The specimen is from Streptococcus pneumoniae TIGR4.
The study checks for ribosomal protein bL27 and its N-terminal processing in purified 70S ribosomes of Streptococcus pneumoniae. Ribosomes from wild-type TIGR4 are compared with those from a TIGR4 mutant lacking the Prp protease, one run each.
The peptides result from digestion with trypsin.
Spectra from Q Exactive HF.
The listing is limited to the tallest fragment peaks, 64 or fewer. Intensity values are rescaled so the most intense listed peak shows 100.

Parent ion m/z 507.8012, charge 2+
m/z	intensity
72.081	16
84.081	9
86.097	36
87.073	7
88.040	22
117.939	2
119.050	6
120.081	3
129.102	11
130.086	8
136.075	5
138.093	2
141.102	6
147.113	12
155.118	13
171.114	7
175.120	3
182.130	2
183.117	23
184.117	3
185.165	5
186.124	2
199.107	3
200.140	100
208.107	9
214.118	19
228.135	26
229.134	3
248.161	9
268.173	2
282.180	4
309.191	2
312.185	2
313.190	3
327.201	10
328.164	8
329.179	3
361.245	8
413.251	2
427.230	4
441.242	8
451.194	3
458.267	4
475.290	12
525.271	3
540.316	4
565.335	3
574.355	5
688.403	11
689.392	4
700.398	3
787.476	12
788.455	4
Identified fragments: y1 +K at 147.113; y2 +T at 248.161; y3 +L at 361.245; y4 +N at 475.290; y5 +V at 574.355; y6 +N at 688.403; y7 +V at 787.476; b2 +NL at 228.135; b3 +V at 327.201; b4 +N at 441.242; b5 +V at 540.316; y1-H2O at 129.102; y1-NH3 at 130.086; y4-NH3 at 458.267; b3-H2O at 309.191; a2 at 200.140; a4 at 413.251; VN-CO internal at 186.124; VN internal at 214.118; VNV internal at 313.190; NVN internal at 328.164; VNVN internal at 427.230; immonium V at 72.081; immonium K-NH3 at 84.081; immonium L/I at 86.097
Best match: NLVNVNLTK
Conf.: firm
PTMs: none | Precursor error: +0.9 ppm | Backbone bonds with an ion: 7 of 8 | Source protein: DNA gyrase subunit A (gyrA, P72524) | Protein positions: 5-13 | Precursor neutral mass: 1013.588 Da | Order not fixed by the main ion series: N1-L2